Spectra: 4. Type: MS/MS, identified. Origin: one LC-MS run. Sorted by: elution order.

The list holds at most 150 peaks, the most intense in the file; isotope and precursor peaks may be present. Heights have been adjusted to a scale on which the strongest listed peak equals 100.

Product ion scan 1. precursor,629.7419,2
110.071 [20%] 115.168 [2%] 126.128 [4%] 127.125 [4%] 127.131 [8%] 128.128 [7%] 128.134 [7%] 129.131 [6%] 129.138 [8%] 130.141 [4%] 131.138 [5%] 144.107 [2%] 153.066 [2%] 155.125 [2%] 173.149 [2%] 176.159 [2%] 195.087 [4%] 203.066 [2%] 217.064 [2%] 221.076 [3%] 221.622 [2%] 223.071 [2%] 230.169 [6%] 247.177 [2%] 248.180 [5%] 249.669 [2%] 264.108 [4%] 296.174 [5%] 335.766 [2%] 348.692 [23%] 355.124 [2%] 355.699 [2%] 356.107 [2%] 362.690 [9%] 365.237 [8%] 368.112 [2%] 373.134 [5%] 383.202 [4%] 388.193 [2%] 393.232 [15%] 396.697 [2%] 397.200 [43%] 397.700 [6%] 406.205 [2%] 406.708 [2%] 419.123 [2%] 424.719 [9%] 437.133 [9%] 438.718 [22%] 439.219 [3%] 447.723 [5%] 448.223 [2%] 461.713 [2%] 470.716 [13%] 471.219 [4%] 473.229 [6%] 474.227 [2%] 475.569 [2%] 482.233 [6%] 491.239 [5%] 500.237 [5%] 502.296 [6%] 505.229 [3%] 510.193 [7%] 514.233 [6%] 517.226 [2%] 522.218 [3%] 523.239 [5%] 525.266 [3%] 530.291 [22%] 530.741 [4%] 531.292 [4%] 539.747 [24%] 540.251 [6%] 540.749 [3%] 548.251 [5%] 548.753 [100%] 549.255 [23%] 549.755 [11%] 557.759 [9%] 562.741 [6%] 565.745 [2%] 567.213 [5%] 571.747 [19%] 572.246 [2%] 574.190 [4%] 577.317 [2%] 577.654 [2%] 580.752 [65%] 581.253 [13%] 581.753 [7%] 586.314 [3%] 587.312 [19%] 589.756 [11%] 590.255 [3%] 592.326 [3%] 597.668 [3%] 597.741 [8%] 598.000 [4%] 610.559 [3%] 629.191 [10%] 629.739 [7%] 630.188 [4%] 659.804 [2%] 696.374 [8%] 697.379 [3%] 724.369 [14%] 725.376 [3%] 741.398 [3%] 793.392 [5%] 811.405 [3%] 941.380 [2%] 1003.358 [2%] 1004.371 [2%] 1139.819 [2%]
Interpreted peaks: 221.076 is y2+, 368.112 is y3+, 393.232 is b1+, 530.291 is b2+, 587.312 is b3+, 724.369 is b4+, 362.690 is b4++, 203.066 is y2-H2O+, 437.133 is y4-H3PO4+, 574.190 is y5-H3PO4+, 793.392 is b5-H3PO4+, 397.200 is b5-H3PO4++, 470.716 is b6-H3PO4++, 514.233 is b7-H3PO4++, 365.237 is a1+, 502.296 is a2+, 696.374 is a4+, 580.752 is p-H3PO4++, 597.741 is p-CH4SO++, 629.739 is p++, 110.071 is immonium H, 230.169 is cleaved tag, 126.128 is reporter, 127.125 is reporter, 127.131 is reporter, 128.128 is reporter, 128.134 is reporter, 129.131 is reporter, 129.138 is reporter, 130.141 is reporter, 131.138 is reporter, 397.700 is b5-H3PO4++ 13C, 471.219 is b6-H3PO4++ 13C, 531.292 is b2+ 13C, 581.253 is p-H3PO4++ 13C, 581.753 is p-H3PO4++ 13C2, 697.379 is a4+ 13C, 725.376 is b4+ 13C
Candidates, best first:
1) [+229.1629]-YHGHS[+79.9663]M[+15.9949]SD: 95%
Mods: a TMT 6/10/11-plex tag on the N-terminus, phosphorylation on S5 and oxidation on M6
Mass error: +0.3 ppm
Backbone bonds with an ion: 6 of 7
Cleavage: one end was not made by the enzyme
Residues the ladder does not order: S7-D8

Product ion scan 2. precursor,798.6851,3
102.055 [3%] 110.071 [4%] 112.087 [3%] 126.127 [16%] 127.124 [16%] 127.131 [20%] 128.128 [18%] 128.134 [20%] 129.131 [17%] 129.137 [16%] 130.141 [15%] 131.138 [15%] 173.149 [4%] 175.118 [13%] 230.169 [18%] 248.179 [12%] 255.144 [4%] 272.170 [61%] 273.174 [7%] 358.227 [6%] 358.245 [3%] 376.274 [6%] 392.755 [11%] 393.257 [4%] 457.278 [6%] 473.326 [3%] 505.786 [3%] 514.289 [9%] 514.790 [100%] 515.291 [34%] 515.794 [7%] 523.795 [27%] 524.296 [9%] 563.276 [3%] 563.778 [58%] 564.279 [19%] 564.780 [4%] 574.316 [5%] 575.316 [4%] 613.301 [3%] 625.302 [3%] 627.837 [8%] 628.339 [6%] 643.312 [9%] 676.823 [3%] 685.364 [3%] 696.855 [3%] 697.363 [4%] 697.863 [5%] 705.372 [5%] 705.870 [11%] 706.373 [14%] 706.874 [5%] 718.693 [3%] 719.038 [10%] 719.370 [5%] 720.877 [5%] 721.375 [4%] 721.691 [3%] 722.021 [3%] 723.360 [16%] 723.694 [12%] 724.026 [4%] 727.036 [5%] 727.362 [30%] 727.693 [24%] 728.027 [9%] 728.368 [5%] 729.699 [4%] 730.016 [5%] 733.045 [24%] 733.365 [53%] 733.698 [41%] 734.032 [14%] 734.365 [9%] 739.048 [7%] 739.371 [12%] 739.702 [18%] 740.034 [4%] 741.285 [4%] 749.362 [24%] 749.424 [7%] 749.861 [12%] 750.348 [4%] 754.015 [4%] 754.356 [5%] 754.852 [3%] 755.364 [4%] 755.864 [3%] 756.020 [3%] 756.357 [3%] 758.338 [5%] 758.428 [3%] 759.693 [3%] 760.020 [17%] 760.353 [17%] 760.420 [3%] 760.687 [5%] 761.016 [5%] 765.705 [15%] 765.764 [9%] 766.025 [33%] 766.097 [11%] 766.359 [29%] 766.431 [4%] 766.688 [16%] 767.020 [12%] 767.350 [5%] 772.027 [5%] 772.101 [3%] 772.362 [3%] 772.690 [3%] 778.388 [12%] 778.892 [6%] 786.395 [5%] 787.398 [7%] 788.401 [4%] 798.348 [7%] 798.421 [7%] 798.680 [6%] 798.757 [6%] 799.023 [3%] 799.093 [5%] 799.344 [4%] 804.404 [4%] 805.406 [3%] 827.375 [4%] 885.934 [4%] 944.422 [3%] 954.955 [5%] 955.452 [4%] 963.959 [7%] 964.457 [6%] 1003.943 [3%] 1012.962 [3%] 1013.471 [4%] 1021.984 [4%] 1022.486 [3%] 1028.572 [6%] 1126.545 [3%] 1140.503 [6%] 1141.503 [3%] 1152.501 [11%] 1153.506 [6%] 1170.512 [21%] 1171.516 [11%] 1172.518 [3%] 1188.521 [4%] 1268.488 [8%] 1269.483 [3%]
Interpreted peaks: 175.118 is y1+, 272.170 is y2+, 741.285 is y6+, 1268.488 is y10+, 358.227 is b1+, 358.245 is b2++, 1126.545 is b5+, 563.778 is b5++, 676.823 is b7++, 827.375 is b9++, 255.144 is y2-NH3+, 643.312 is y6-H3PO4+, 758.338 is y7-H3PO4+, 944.422 is y8-H3PO4+, 1170.512 is y10-H3PO4+, 392.755 is b3-H3PO4++, 457.278 is b4-H3PO4++, 1028.572 is b5-H3PO4+, 514.790 is b5-H3PO4++, 627.837 is b7-H3PO4++, 720.877 is b8-H3PO4++, 778.388 is b9-H3PO4++, 766.025 is p-H3PO4+++, 798.680 is p+++, 102.055 is immonium E, 112.087 is immonium R-NH3, 230.169 is cleaved tag, 126.127 is reporter, 127.124 is reporter, 127.131 is reporter, 128.128 is reporter, 128.134 is reporter, 129.131 is reporter, 129.137 is reporter, 130.141 is reporter, 131.138 is reporter, 273.174 is y2+ 13C, 393.257 is b3-H3PO4++ 13C, 515.291 is b5-H3PO4++ 13C, 515.794 is b5-H3PO4++ 13C2, 564.279 is b5++ 13C, 564.780 is b5++ 13C2, 628.339 is b7-H3PO4++ 13C, 721.375 is b8-H3PO4++ 13C, 766.359 is p-H3PO4+++ 13C, 766.688 is p-H3PO4+++ 13C2, 767.020 is p-H3PO4+++ 13C3, 778.892 is b9-H3PO4++ 13C, 1171.516 is y10-H3PO4+ 13C, 1172.518 is y10-H3PO4+ 13C2, 1269.483 is y10+ 13C
Candidates, best first:
1) [+229.1629]-QK[+229.1629]S[+79.9663]EDPEWN[+0.9840]NT[+79.9663]SSPR: 90%
Mods: a TMT 6/10/11-plex tag on the N-terminus, a TMT 6/10/11-plex tag on K2, phosphorylation on S3, deamidation on N9 and phosphorylation on T11
Mass error: -0.4 ppm
Backbone bonds with an ion: 7 of 14
Taxon: Danio rerio
Residues the ladder does not order: S3-D5, P6-E7, W8-N9, N10-S13

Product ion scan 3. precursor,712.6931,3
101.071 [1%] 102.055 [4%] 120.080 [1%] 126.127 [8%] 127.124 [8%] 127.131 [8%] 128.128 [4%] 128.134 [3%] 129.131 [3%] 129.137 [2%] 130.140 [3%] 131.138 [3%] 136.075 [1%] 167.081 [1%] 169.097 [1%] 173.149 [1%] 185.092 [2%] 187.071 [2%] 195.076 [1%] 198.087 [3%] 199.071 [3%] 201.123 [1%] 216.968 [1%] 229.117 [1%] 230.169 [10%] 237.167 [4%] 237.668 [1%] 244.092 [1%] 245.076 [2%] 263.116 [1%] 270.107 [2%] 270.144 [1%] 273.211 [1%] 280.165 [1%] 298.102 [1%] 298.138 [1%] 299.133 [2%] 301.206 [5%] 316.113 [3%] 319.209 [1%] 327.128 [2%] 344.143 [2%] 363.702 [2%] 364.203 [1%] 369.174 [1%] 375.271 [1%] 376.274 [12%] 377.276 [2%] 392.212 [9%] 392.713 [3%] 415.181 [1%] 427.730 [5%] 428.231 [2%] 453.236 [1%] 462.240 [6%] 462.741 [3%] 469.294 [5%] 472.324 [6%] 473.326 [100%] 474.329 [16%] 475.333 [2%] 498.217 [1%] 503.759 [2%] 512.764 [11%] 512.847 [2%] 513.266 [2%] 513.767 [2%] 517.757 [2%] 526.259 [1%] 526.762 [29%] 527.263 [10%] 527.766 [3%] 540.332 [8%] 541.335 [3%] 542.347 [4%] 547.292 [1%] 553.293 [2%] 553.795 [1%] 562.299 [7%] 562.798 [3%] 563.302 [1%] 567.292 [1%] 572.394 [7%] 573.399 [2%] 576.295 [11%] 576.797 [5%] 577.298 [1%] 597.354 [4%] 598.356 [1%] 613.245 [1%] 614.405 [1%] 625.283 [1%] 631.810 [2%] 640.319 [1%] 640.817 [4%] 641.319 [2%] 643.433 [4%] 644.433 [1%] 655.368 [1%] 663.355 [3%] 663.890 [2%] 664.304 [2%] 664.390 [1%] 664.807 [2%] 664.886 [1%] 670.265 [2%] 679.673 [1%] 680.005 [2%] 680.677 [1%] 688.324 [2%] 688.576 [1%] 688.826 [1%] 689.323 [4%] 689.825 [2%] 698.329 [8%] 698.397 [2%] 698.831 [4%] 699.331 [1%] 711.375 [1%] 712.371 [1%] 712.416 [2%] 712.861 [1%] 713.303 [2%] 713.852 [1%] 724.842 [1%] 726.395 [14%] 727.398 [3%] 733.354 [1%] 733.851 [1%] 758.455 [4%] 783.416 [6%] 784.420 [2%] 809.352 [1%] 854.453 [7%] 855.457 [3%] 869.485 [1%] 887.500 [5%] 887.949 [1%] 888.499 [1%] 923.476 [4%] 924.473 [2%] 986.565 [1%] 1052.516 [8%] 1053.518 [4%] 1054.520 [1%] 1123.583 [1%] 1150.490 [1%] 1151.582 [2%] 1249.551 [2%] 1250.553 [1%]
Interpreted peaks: 376.274 is y1+, 473.326 is y2+, 237.167 is y2++, 572.394 is y3+, 643.433 is y4+, 758.455 is y5+, 887.500 is y6+, 986.565 is y7+, 301.206 is b1+, 469.294 is b3+, 540.332 is b4+, 597.354 is b5+, 726.395 is b6+, 783.416 is b7+, 854.453 is b8+, 1150.490 is b10+, 1249.551 is b11+, 869.485 is y6-H2O+, 923.476 is b9-H3PO4+, 1052.516 is b10-H3PO4+, 1151.582 is b11-H3PO4+, 273.211 is a1+, 698.397 is a6+, 169.097 is int. PA, 187.071 is int. GE, 201.123 is int. EV-CO, 229.117 is int. EV, 244.092 is int. GEG, 245.076 is int. EN[+0.9840], 298.102 is int. EN[+0.9840]A-H2O, 316.113 is int. EN[+0.9840]A, 344.143 is int. VEN[+0.9840], 415.181 is int. VEN[+0.9840]A, 102.055 is immonium E, 230.169 is cleaved tag, 126.127 is reporter, 127.124 is reporter, 127.131 is reporter, 128.128 is reporter, 128.134 is reporter, 129.131 is reporter, 129.137 is reporter, 130.140 is reporter, 131.138 is reporter, 237.668 is y2++ 13C, 377.276 is y1+ 13C, 474.329 is y2+ 13C, 475.333 is y2+ 13C2, 541.335 is b4+ 13C, 573.399 is y3+ 13C, 598.356 is b5+ 13C, 644.433 is y4+ 13C, 727.398 is b6+ 13C, 784.420 is b7+ 13C, 855.457 is b8+ 13C, 888.499 is y6+ 13C, 924.473 is b9-H3PO4+ 13C, 1053.518 is b10-H3PO4+ 13C, 1054.520 is b10-H3PO4+ 13C2, 1250.553 is b11+ 13C
Candidates, best first:
1) [+229.1629]-APAAGEGAS[+79.9663]EVEN[+0.9840]AVPK[+229.1629]: 90%
Mods: a TMT 6/10/11-plex tag on the N-terminus, phosphorylation on S9, deamidation on N13 and a TMT 6/10/11-plex tag on K17
Mass error: +1.0 ppm
Backbone bonds with an ion: 14 of 16
Taxon: Danio rerio
Residues the ladder does not order: P2-A3, S9-E10

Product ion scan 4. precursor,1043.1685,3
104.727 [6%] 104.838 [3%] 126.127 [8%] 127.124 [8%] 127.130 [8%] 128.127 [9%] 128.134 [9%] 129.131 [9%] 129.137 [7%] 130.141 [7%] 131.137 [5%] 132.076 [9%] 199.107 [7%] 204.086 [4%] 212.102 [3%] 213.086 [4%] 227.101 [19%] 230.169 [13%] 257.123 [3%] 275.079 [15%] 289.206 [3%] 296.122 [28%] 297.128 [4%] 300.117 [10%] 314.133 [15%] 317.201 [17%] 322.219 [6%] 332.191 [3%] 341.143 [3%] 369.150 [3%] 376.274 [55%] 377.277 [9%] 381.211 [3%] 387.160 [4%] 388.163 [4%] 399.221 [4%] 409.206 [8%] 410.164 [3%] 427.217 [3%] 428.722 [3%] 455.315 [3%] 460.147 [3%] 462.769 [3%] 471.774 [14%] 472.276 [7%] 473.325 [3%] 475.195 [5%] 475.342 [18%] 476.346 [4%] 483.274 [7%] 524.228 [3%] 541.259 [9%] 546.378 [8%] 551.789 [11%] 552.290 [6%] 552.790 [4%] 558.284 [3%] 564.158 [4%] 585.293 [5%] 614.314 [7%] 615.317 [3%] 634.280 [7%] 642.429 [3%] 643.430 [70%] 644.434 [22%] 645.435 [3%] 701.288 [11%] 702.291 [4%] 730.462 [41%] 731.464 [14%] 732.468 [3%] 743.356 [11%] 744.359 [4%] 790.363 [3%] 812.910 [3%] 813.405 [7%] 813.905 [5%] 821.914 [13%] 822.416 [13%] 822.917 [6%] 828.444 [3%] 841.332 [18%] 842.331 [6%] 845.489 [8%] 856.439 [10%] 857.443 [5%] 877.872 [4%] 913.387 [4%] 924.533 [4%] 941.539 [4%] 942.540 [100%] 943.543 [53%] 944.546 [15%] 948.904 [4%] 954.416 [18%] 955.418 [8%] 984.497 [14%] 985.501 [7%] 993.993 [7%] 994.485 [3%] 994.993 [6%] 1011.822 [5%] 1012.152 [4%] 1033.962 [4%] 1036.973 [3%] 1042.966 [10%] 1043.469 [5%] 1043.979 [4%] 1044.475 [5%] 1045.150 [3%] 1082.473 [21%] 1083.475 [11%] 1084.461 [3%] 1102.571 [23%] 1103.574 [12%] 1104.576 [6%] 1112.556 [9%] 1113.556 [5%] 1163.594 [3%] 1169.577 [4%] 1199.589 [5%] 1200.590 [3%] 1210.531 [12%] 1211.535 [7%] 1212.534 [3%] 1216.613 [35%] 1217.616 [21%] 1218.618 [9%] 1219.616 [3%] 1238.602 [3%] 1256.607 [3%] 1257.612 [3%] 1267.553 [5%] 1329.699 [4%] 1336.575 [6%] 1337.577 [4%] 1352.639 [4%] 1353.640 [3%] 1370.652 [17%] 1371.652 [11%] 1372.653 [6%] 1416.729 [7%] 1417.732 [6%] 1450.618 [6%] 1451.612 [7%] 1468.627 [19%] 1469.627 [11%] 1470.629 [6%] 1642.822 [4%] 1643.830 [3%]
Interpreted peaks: 376.274 is y1+, 475.342 is y2+, 546.378 is y3+, 643.430 is y4+, 322.219 is y4++, 730.462 is y5+, 845.489 is y6+, 942.540 is y7+, 471.774 is y7++, 1102.571 is y8+, 551.789 is y8++, 1216.613 is y9+, 1329.699 is y10+, 1416.729 is y11+, 317.201 is b1+, 841.332 is b5+, 954.416 is b6+, 1082.473 is b7+, 1210.531 is b8+, 1267.553 is b9+, 1468.627 is b11+, 924.533 is y7-H2O+, 462.769 is y7-H2O++, 1199.589 is y9-NH3+, 483.274 is b3-H3PO4+, 614.314 is b4-H3PO4+, 743.356 is b5-H3PO4+, 856.439 is b6-H3PO4+, 984.497 is b7-H3PO4+, 1112.556 is b8-H3PO4+, 1169.577 is b9-H3PO4+, 1256.607 is b10-H3PO4+, 1336.575 is b10-H2O+, 1370.652 is b11-H3PO4+, 1450.618 is b11-H2O+, 1451.612 is b11-NH3+, 289.206 is a1+, 213.086 is int. PD, 257.123 is int. QQ, 275.079 is int. NC[+57.0215], 300.117 is int. PDS, 387.160 is int. QGSN, 388.163 is int. INC[+57.0215], 460.147 is int. C[+57.0215]PDS, 475.195 is int. SINC[+57.0215], 230.169 is cleaved tag, 126.127 is reporter, 127.124 is reporter, 127.130 is reporter, 128.127 is reporter, 128.134 is reporter, 129.131 is reporter, 129.137 is reporter, 130.141 is reporter, 131.137 is reporter, 377.277 is y1+ 13C, 472.276 is y7++ 13C, 476.346 is y2+ 13C, 552.290 is y8++ 13C, 552.790 is y8++ 13C2, 615.317 is b4-H3PO4+ 13C, 644.434 is y4+ 13C, 645.435 is y4+ 13C2, 731.464 is y5+ 13C, 732.468 is y5+ 13C2, 744.359 is b5-H3PO4+ 13C, 842.331 is b5+ 13C, 857.443 is b6-H3PO4+ 13C, 943.543 is y7+ 13C, 944.546 is y7+ 13C2, 955.418 is b6+ 13C, 985.501 is b7-H3PO4+ 13C, 1083.475 is b7+ 13C, 1103.574 is y8+ 13C, 1104.576 is y8+ 13C2, 1113.556 is b8-H3PO4+ 13C, 1200.590 is y9-NH3+ 13C, 1211.535 is b8+ 13C, 1212.534 is b8+ 13C2, 1217.616 is y9+ 13C, 1218.618 is y9+ 13C2, 1219.616 is y9+ 13C3, 1257.612 is b10-H3PO4+ 13C, 1337.577 is b10-H2O+ 13C, 1371.652 is b11-H3PO4+ 13C, 1372.653 is b11-H3PO4+ 13C2, 1417.732 is y11+ 13C, 1469.627 is b11+ 13C, 1470.629 is b11+ 13C2
Candidates, best first:
1) [+229.1629]-SPS[+79.9663]MELQQGSNP[+15.9949]ESINC[+57.0215]PDSPAVK[+229.1629] isolated at M+1: 99%
Mods: a TMT 6/10/11-plex tag on the N-terminus, phosphorylation on S3, oxidation on P12, carbamidomethylation on C17 and a TMT 6/10/11-plex tag on K24
Backbone bonds with an ion: 18 of 23
Taxon: Danio rerio
Residues the ladder does not order: P2-E5, S10-N11, P12-E13

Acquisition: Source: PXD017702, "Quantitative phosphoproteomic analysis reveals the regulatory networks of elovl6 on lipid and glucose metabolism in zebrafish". Species: Danio rerio. Conditions of this sample: material: liver; extract: IMAC phosphopeptide enrichment; tmt mix: wild type and elovl6 knockout livers. Proteolysis: trypsin. Fragmentation by HCD; spectra measured on Q Exactive Plus.